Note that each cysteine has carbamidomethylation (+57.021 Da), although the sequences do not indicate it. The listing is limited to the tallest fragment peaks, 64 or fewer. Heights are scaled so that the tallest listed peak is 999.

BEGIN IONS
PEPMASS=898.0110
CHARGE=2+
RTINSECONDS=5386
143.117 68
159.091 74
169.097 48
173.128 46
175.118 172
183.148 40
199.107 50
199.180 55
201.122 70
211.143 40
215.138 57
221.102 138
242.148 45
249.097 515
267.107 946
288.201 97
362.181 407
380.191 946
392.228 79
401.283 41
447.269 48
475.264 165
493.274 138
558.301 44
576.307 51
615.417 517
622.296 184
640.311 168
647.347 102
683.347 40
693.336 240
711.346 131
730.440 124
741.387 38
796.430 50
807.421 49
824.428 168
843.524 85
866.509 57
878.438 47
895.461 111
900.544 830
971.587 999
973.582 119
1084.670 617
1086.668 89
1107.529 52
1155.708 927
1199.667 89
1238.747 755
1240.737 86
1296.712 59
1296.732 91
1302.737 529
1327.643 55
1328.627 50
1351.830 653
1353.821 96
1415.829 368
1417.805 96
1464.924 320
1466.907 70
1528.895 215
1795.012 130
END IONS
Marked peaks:
m/z 175.118: y1 +R
m/z 288.201: y2 +I
m/z 401.283: y3 +L
m/z 615.417: y5 +TL
m/z 730.440: y6 +D
m/z 843.524: y7 +I
m/z 900.544: y8 +G
m/z 971.587: y9 +A
m/z 1084.670: y10 +L
m/z 1155.708: y11 +A
m/z 1302.737: y12 +M(+15.99)
m/z 1415.829: y13 +L
m/z 1528.895: y14 +L
m/z 267.107: b2 +EH
m/z 380.191: b3 +L
m/z 493.274: b4 +L
m/z 640.311: b5 +M(+15.99)
m/z 711.346: b6 +A
m/z 824.428: b7 +L
m/z 895.461: b8 +A
m/z 1238.747: y12-CH4SO
m/z 1351.830: y13-CH4SO
m/z 249.097: b2-H2O
m/z 362.181: b3-H2O
m/z 475.264: b4-H2O
m/z 576.307: b5-CH4SO
m/z 622.296: b5-H2O
m/z 647.347: b6-CH4SO
m/z 693.336: b6-H2O
m/z 683.347: a6
m/z 796.430: a7
m/z 1795.012: prec
m/z 215.138: internal TL
m/z 242.148: internal LAG
Peptide call: EHLLM(+15.99)ALAGIDTLLIR
How sure: high, 99%
Modified residues: oxidation on M5 | Mass error: +0.1 ppm | Intensity explained: 84% | Backbone bonds with an ion: 13 of 15 | Source protein: Basement membrane-specific heparan sulfate proteoglycan core protein (HSPG2, P98160) | Protein positions: 1075-1090 | Residues the ladder does not order: E1-H2, T12-L13

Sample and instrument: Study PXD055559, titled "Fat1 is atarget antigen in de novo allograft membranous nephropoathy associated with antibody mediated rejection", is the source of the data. Sample from Homo sapiens. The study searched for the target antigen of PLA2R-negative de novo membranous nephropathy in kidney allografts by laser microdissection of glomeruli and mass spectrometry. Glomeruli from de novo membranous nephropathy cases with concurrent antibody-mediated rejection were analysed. Sample conditions: material: kidney allograft glomeruli (laser-microdissected, FFPE). Enzyme used for proteolysis: trypsin. Measured on Q Exactive.